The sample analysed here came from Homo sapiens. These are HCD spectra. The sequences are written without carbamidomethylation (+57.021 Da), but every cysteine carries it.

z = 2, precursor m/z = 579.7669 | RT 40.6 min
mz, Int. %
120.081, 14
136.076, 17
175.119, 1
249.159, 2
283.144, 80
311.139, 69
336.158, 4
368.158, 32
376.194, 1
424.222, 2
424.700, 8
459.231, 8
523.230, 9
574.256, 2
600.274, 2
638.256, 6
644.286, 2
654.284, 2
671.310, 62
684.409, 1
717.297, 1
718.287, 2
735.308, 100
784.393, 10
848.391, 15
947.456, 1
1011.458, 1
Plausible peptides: {"FYIPDM(ox)NSR": "99%"}
Modifications: oxidation on M6; Calculated monoisotopic mass: 1157.5175 Da; Precursor mass error: +1.5 ppm; Intensity explained: 98%; Bonds covered: 7 of 8; Protein match: Natural cytotoxicity triggering receptor 1 (NCR1, O76036); Species: Homo sapiens; Observed mass: 1157.519 Da; Order taken from the database: N7-S8
Marked peaks: [(120.081, "imm. F"), (136.076, "imm. Y"), (175.119, "y1"), (283.144, "a2"), (311.139, "b2"), (336.158, "y6-64^2"), (368.158, "y6^2"), (376.194, "y3"), (424.222, "b3"), (424.700, "y7^2"), (459.231, "y4-64"), (523.230, "y4"), (574.256, "y5-64"), (638.256, "y5"), (671.310, "y6-64"), (717.297, "y6-18"), (718.287, "y6-17"), (735.308, "y6"), (784.393, "y7-64"), (848.391, "y7"), (947.456, "y8-64"), (1011.458, "y8")]